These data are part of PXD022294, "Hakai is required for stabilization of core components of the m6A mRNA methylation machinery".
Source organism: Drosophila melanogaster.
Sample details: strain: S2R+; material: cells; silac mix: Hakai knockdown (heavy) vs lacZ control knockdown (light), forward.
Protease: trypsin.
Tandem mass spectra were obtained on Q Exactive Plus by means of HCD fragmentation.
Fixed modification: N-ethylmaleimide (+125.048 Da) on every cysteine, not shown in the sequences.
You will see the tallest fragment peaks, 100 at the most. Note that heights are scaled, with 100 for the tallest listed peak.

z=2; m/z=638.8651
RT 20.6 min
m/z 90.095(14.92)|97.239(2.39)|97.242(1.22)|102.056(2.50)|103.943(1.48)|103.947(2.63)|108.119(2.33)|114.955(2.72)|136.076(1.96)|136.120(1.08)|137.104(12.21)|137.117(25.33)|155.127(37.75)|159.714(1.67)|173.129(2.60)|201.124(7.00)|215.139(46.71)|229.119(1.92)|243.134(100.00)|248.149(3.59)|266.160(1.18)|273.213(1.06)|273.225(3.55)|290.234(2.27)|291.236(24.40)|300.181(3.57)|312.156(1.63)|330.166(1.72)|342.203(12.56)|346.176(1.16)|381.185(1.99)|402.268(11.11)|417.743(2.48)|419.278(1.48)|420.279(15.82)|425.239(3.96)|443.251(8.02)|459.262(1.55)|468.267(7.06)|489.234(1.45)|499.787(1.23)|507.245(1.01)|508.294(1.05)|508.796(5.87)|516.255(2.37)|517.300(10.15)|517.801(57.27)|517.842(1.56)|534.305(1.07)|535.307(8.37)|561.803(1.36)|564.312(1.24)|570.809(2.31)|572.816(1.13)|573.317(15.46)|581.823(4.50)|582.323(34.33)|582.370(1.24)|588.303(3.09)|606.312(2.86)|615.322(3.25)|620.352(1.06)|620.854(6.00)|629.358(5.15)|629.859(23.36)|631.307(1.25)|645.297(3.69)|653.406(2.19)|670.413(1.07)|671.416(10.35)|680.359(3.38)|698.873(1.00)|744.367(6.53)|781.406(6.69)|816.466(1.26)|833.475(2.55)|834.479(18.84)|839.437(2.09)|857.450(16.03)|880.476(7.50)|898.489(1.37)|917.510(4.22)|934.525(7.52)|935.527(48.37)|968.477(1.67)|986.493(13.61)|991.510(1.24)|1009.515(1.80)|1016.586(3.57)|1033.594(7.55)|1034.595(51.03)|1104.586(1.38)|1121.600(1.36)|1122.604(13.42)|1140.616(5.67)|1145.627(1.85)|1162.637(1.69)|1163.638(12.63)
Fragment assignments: y1 (155.13), y2 (291.24), y3 (420.28), y4 (535.31), y5 (671.42), y6 (834.48), y6++ (417.74), y7 (935.53), y7++ (468.27), y8 (1034.60), y8++ (517.80), y9 (1163.64), y9++ (582.32), b2 (243.13), b3 (342.20), b4 (443.25), b5 (606.31), b7 (857.45), b8 (986.49), b9 (1122.60), b9++ (561.80), y1-H2O (137.12), y2-H2O (273.23), y3-H2O (402.27), y4-H2O (517.30), y5-H2O (653.41), y6-H2O (816.47), y7-H2O (917.51), y7-H2O++ (459.26), y8-H2O (1016.59), y8-H2O++ (508.80), y9-H2O (1145.63), y9-H2O++ (573.32), b4-H2O (425.24), b5-H2O (588.30), b7-H2O (839.44), b8-H2O (968.48), b9-H2O (1104.59), a2 (215.14), prec-H2O++ (629.86), internal-VT-CO (173.13), internal-VT (201.12), internal-EV (229.12), internal-EK[+8.0142]-H2O (248.15), internal-EK[+8.0142] (266.16), internal-YK[+8.0142] (300.18), internal-EVT-H2O (312.16), internal-EVT (330.17), internal-K[+8.0142]DE (381.19), internal-TYK[+8.0142]D (516.26), immonium E (102.06), immonium Y (136.08)
Top hit: IEVTYK[+8.0142]DEK[+8.0142]K[+8.0142] (99%)
Mods: a heavy SILAC label on K6, a heavy SILAC label on K9 and a heavy SILAC label on K10; Chemical formula: C38[13C]18H93N7[15N]6O19; Theoretical neutral mass: 1275.7137 Da; Precursor mass error: +1.6 ppm; Backbone bonds with an ion: 9 of 9